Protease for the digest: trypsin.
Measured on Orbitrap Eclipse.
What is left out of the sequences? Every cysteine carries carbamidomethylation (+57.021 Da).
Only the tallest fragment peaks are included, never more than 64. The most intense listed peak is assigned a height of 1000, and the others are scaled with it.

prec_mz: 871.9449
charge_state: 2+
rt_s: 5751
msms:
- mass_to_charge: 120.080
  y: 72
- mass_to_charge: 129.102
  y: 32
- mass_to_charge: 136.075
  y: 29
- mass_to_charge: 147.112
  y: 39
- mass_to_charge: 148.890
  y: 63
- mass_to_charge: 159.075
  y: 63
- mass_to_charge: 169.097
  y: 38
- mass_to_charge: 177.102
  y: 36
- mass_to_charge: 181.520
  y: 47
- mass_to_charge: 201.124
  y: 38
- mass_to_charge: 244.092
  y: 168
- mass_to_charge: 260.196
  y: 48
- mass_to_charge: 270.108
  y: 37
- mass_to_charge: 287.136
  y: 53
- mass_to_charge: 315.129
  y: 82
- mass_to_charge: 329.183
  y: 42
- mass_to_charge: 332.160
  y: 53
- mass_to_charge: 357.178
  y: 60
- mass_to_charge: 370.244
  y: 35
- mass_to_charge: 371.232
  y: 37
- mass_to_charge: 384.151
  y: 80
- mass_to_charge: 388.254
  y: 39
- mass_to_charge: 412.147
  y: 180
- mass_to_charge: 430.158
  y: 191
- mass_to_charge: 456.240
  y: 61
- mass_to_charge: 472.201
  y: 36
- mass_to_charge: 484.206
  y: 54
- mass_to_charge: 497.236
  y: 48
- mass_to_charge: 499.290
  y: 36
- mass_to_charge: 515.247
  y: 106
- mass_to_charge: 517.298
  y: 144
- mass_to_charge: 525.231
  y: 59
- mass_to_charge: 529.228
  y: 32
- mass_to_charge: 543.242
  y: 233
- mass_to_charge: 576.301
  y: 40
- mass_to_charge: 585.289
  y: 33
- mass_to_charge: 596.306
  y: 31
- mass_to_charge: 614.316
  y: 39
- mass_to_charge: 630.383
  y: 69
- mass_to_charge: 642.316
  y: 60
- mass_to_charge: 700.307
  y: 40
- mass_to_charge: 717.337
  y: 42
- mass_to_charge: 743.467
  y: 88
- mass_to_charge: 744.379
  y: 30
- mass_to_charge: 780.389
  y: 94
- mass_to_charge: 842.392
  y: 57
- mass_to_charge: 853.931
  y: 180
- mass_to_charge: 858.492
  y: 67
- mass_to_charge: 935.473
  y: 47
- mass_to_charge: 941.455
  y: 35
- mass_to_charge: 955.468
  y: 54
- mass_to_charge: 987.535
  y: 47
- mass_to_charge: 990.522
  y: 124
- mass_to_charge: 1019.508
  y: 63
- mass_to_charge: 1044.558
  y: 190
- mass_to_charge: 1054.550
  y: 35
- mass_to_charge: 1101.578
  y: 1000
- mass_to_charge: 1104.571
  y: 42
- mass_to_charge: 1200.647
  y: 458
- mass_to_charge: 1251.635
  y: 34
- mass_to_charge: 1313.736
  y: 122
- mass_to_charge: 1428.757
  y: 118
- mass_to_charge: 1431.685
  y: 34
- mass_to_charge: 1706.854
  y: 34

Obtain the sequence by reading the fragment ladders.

The precursor ion at m/z 871.9449 carries charge 2+, so its neutral mass is 1741.875 Da.

y series, C-terminal residue first, counted from water plus a proton (19.018):
y1 147.112: +128.094 = K
y2 260.196: +113.084 = L/I
y3 388.254: +128.058 = Q
y4 517.298: +129.044 = E
y5 630.383: +113.085 = L/I
y6 743.467: +113.084 = L/I
y7 858.492: +115.025 = D
y8 987.535: +129.043 = E
y9 1044.558: +57.023 = G
y10 1101.578: +57.020 = G
y11 1200.647: +99.069 = V
y12 1313.736: +113.089 = L/I
y13 1428.757: +115.021 = D
MH+ exceeds the last y ion by 314.13, corresponding to a mass that would fit Q + W

b series read N-terminus first; origin at a proton (1.007):
b? 244.092: +243.085 = a mass that would fit D + Q, or E + N, or G + W
b? 315.129: +71.037 = A
b? 430.158: +115.029 = D
b? 543.242: +113.084 = L/I
b? 642.316: +99.074 = V

Putting the steps together: <243.085>ADLVGGEDLLEQLK. This is not a full sequence. Read L as L or I.

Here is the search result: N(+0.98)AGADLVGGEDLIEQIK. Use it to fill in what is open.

243.085 = N(+0.98)AG (calculated 243.086)
Total: 1741.873 Da calculated, 1741.875 Da from the precursor.

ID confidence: 0.99
Labelled peaks: 1101.578 = y10; 1200.647 = y11; 543.242 = b6; 430.158 = b5; 1044.558 = y9; 412.147 = b5-H2O; 244.092 = b3; 517.298 = y4; 1313.736 = y12; 1428.757 = y13; 515.247 = a6; 743.467 = y6; 315.129 = b4; 630.383 = y5; 858.492 = y7; 159.075 = a2; 357.178 = GADL internal; 642.316 = b7; 525.231 = b6-H2O; 287.136 = a4; 260.196 = y2; 987.535 = y8; 388.254 = y3; 147.112 = y1; 614.316 = a7; 371.232 = y3-NH3; 499.290 = y4-H2O; 370.244 = y3-H2O; 129.102 = y1-H2O